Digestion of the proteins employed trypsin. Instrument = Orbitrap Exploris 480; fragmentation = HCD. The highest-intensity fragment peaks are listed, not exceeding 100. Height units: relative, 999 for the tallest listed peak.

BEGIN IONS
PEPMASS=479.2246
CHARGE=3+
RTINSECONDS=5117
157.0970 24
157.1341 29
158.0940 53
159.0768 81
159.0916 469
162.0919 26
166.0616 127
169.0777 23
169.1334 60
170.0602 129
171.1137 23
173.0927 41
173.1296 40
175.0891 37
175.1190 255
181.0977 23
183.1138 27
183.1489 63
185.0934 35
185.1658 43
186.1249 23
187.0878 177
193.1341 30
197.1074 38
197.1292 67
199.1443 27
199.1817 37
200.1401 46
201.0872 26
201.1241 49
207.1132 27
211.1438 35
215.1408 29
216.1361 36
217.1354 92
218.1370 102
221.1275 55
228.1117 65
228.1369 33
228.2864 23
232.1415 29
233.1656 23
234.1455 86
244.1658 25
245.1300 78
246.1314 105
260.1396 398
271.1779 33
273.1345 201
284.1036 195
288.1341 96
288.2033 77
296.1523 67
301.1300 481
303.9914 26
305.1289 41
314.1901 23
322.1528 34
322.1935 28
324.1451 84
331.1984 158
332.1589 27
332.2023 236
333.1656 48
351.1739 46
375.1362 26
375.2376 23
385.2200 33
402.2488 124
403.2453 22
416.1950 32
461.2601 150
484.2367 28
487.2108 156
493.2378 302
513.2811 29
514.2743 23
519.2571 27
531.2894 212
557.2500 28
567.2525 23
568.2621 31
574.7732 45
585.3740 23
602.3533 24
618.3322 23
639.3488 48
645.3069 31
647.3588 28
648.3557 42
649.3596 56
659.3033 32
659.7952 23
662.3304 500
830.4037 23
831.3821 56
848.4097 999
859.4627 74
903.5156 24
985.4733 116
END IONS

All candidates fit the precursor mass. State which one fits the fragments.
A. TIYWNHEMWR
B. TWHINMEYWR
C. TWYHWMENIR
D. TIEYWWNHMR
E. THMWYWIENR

The answer is TWYHWMENIR, option C. Ion matches (b and y): 2 for A, 3 for B, 10 for C, 2 for D and 2 for E.

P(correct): 99%
Fragment ions:
175.1190 y(1)
288.2033 y(2)
402.2488 y(3)
531.2894 y(4)
662.3304 y(5)
848.4097 y(6)
985.4733 y(7)
493.2378 y(7)(2+)
574.7732 y(8)(2+)
288.1341 b(2)
158.0940 y(1)-NH3
271.1779 y(2)-NH3
385.2200 y(3)-NH3
513.2811 y(4)-H2O
645.3069 y(5)-NH3
830.4037 y(6)-H2O
831.3821 y(6)-NH3
416.1950 y(6)-NH3(2+)
484.2367 y(7)-H2O(2+)
260.1396 a(2)
200.1401 internal NI-CO
228.1369 internal NI
273.1345 internal YH-CO
296.1523 internal HW-CO
301.1300 internal YH
324.1451 internal HW
375.1362 internal MEN
487.2108 internal WYH
159.0916 immonium W